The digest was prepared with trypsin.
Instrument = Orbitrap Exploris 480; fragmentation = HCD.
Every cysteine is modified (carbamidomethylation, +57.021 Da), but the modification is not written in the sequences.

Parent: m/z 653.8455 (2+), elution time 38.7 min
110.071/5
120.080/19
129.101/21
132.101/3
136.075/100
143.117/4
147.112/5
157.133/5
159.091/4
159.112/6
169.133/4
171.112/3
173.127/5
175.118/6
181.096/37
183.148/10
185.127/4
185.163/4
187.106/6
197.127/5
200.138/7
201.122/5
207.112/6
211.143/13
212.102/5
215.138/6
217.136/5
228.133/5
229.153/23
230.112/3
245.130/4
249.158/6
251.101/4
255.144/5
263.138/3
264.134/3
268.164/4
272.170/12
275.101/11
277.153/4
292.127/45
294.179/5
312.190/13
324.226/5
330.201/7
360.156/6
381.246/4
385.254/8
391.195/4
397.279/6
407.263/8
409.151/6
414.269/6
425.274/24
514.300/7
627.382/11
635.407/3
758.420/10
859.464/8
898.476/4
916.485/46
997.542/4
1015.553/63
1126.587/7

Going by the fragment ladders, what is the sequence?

In neutral form, the 2+ precursor at m/z 653.8455 has a mass of 1305.676 Da.

In the y series, reading runs from the C-terminus and begins at water plus a proton (19.018):
y1 175.118: +156.100 = R
y2 272.170: +97.052 = P
y3 385.254: +113.084 = L/I
y4 514.300: +129.046 = E
y5 627.382: +113.082 = L/I
y6 758.420: +131.038 = M
y7 859.464: +101.044 = T
y8 916.485: +57.021 = G
y9 1015.553: +99.068 = V
Mass difference, last y ion to MH+: 291.13 = a gap consistent with Q + Y

The b ladder begins at 1.007 (a proton) and is read from the N-terminus:
b2 292.127: +291.120 = a gap consistent with Q + Y
b3 391.195: +99.068 = V

What the steps support is (291.120 Da)VGTMLELPR; they leave the rest open. Leu and Ile weigh the same, so both are written L.

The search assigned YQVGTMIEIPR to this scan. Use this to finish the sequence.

Gap 291.120 -> YQ (291.122)
Whole peptide: calculated 1305.675 Da, measured 1305.676.

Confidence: 99%
Peak annotations: [(136.075, "imm(Y)"), (175.118, "y1+"), (183.148, "int IP-CO"), (200.138, "int QV-CO"), (211.143, "int IP"), (217.136, "int MI-CO"), (228.133, "int QV"), (245.130, "int MI"), (255.144, "y2-NH3+"), (264.134, "a2+"), (272.170, "y2+"), (275.101, "b2-NH3+"), (292.127, "b2+"), (385.254, "y3+"), (391.195, "b3+"), (514.300, "y4+"), (627.382, "y5+"), (758.420, "y6+"), (859.464, "y7+"), (898.476, "y8-H2O+"), (916.485, "y8+"), (997.542, "y9-H2O+"), (1015.553, "y9+"), (1126.587, "y10-NH3+")]